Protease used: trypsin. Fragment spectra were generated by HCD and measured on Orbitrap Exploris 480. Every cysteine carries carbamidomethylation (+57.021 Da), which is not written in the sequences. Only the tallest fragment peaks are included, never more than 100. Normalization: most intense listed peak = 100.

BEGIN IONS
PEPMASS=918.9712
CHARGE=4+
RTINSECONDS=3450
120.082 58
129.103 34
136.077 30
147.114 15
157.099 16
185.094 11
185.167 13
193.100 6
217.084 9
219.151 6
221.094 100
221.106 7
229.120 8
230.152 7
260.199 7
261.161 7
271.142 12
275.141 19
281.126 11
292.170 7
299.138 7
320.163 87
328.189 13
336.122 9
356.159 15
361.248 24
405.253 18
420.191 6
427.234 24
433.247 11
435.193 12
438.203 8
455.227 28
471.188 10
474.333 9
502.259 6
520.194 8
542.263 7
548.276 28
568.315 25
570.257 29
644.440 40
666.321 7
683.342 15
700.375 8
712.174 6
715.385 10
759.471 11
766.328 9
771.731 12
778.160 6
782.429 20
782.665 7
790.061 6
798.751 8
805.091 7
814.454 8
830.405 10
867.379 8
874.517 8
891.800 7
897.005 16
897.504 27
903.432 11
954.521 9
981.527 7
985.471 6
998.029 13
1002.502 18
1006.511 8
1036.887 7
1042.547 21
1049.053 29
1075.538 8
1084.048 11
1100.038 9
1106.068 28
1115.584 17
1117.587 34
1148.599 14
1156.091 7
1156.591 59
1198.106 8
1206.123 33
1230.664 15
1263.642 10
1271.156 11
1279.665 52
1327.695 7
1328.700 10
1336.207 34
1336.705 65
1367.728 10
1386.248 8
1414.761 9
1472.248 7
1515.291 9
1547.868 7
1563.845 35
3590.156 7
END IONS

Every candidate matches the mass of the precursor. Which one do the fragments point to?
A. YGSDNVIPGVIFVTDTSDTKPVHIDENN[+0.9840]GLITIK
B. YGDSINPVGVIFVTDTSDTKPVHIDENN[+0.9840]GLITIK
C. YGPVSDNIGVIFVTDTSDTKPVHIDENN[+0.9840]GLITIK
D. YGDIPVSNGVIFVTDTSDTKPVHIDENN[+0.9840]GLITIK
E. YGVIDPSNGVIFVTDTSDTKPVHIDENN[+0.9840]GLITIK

It is E, YGVIDPSNGVIFVTDTSDTKPVHIDENN[+0.9840]GLITIK. The number of matched b and y ions is 23 for A, 24 for B, 23 for C, 24 for D and 27 for E.

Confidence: high, 98%
Ion assignments: b2 (221.094), b3 (320.163), y24++ 13C (1336.705), y21++ (1156.591), immonium F (120.082), y23++ (1279.665), y6 (644.440), y14 (1563.845), y10 (1117.587), y24++ (1336.207), y1-H2O (129.103), y22++ (1206.123), immonium Y (136.077), int(PSNGV) (455.227), b5 (548.276), y20++ (1106.068), y16++ 13C (897.504), int(PSNGVI) (568.315), y3 (361.248), y29+++ (1042.547), y14++ (782.429), a4 (405.253), b10 (1002.502), b11 (1115.584), y16++ (897.005), int(GV) (157.099), y11 (1230.664), y1 (147.114), int(PSNG) (356.159), y18++ (998.029), int(VID) (328.189), int(NGV) (271.142), int(PSN-H2O) (281.126), y7 (759.471), int(PS) (185.094), b9 (903.432), y23-NH3++ (1271.156), b4 (433.247), y12 (1367.728), y17++ (954.521), y4 (474.333), int(TD) (217.084), int(ID) (229.120), a3 (292.170), y24-NH3++ (1327.695), y2 (260.199), int(PSN) (299.138), int(IF) (261.161), int(TK) (230.152), b10-NH3 (985.471), a2 (193.100)